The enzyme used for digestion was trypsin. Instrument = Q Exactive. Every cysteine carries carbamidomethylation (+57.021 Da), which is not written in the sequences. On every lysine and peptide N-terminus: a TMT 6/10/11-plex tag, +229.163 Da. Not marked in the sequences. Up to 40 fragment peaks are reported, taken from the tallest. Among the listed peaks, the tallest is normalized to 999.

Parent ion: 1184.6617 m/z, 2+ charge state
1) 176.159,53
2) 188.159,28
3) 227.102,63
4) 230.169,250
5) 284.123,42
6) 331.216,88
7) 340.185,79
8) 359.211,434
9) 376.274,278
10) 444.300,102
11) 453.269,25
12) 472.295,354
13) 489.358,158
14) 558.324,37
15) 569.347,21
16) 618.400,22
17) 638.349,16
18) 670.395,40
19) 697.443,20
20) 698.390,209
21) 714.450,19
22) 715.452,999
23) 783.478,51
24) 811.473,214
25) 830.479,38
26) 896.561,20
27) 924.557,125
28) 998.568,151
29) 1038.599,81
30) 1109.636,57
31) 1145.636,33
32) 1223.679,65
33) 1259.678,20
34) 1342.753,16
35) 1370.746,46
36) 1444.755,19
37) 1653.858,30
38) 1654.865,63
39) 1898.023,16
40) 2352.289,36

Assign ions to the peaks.
376.274 (y1 +K), 489.358 (y2 +I), 618.400 (y3 +E), 715.452 (y4 +P), 830.479 (y5 +D), 998.568 (y7 +PA), 1145.636 (y8 +F), 1259.678 (y9 +N), 1444.755 (y11 +NA), 359.211 (b1 +E), 472.295 (b2 +L), 569.347 (b3 +P), 698.390 (b4 +E), 811.473 (b5 +L), 924.557 (b6 +I), 1038.599 (b7 +N), 1109.636 (b8 +A), 1223.679 (b9 +N), 1370.746 (b10 +F), 1653.858 (b13 +PAD), 697.443 (y4-H2O), 331.216 (a1), 444.300 (a2), 670.395 (a4), 783.478 (a5), 896.561 (a6), 1342.753 (a10), 227.102 (internal-PE), 284.123 (internal-PAD), 340.185 (internal-LPE), 453.269 (internal-LPEL), 638.349 (internal-PELINA), 230.169 (intact tag)

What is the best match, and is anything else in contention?
ELPELINANFPADPEIK
Assignment confidence: secure, 99%

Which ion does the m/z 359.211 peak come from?
The ion b1 accounts for m/z 359.211: the first residue (E), charge 1+.

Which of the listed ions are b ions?
b1, b2, b3, b4, b5, b6, b7, b8, b9, b10 and b13.

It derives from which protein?
S-formylglutathione hydrolase (NEMVEDRAFT_v1g243067, A7S5U3), residues 127 to 143.

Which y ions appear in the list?
y1, y2, y3, y4, y5, y7, y8, y9 and y11.